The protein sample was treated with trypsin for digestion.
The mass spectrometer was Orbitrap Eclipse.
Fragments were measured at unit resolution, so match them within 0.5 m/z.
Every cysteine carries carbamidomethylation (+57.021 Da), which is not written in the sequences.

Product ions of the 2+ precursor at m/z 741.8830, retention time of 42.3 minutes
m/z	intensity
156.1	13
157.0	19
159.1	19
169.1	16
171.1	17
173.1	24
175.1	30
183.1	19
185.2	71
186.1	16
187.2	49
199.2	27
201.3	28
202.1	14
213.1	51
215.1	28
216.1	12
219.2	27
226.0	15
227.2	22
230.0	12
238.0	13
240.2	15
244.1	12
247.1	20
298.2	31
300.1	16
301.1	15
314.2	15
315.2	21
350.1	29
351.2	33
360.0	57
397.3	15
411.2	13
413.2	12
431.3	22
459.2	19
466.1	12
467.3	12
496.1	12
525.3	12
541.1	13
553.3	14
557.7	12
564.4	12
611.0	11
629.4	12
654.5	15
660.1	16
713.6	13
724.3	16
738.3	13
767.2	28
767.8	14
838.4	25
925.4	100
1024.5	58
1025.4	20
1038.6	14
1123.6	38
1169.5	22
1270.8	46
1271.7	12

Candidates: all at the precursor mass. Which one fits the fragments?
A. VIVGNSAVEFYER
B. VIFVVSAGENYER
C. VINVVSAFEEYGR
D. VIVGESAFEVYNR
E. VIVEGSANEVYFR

The peptide is VIFVVSAGENYER (B).

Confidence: very high, 99%
Annotated peaks: 925.4 [y_8+] | 185.2 [a_2+] | 1024.5 [y_9+] | 360.0 [b_3+] | 213.1 [b_2+] | 1270.8 [y_11+] | 1123.6 [y_10+] | 175.1 [y_1+] | 767.2 [y_6+] | 838.4 [y_7+] | 431.3 [a_4+] | 1025.4 [y_9+ iso1] | 157.0 [y_1-H2O+] | 459.2 [b_4+] | 467.3 [y_3+] | 1271.7 [y_11+ iso1]